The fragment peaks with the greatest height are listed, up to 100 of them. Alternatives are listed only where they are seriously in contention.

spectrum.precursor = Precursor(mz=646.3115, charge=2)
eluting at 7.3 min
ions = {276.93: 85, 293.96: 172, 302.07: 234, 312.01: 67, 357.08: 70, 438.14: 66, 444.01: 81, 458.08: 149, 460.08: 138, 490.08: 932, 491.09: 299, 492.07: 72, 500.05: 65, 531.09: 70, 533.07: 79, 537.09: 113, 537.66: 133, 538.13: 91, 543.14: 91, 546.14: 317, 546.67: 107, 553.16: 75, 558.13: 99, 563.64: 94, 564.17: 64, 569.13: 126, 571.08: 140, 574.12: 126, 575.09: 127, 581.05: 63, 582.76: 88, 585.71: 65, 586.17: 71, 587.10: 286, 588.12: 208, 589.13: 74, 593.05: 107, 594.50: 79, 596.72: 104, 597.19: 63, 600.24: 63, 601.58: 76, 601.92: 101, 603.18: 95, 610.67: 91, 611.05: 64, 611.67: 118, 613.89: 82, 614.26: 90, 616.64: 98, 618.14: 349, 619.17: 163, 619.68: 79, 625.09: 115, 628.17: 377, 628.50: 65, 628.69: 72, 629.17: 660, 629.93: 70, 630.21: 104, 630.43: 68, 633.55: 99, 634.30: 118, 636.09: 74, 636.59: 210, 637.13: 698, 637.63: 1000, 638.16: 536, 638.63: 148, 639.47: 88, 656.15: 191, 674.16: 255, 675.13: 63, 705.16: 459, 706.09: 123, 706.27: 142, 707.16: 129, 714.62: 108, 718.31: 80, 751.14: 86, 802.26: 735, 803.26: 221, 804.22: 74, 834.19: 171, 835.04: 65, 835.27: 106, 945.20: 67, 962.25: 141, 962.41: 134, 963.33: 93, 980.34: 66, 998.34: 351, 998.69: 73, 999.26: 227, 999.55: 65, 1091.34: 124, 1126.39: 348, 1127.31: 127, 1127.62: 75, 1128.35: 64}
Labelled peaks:
276.93,y2-NH3
293.96,y2
302.07,a3
312.01,b3-H2O
458.08,b4
490.08,y4
491.09,y4 isotope
546.14,y9++
569.13,b5-H2O
587.10,b5
596.72,y10++
618.14,y5
619.17,y5 isotope
637.63,prec-H2O++
656.15,b6-H2O
674.16,b6
675.13,b6 isotope
705.16,y6
706.09,y6 isotope
802.26,b7
803.26,b7 isotope
834.19,y7
835.04,y7 isotope
945.20,y8-NH3
962.25,y8
980.34,b9-H2O
998.34,b9
1091.34,y9
1126.39,b10
1127.31,b10 isotope
Possible peptides:
1. VTEQESKPVQM(+15.99): 90%
Chemical formula: C53H90N14O21S; Monoisotopic mass: 1290.6126 Da; Precursor error: -3.2 ppm; Intensity explained: 47%; Cleavages seen: 9 of 10; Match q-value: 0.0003; From protein: Ovalbumin (SERPINB14, P01012); Protein positions: 201-211; Organism: Gallus gallus; Neutral mass: 1290.608 Da; Order not fixed by the main ion series: P8-V9

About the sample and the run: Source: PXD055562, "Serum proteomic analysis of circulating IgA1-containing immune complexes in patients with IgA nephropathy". This sample is of Homo sapiens origin. The enzyme used for digestion was trypsin. Instrument: LTQ Orbitrap Velos (fragmentation by CID). Fragment tolerance: 0.5 m/z.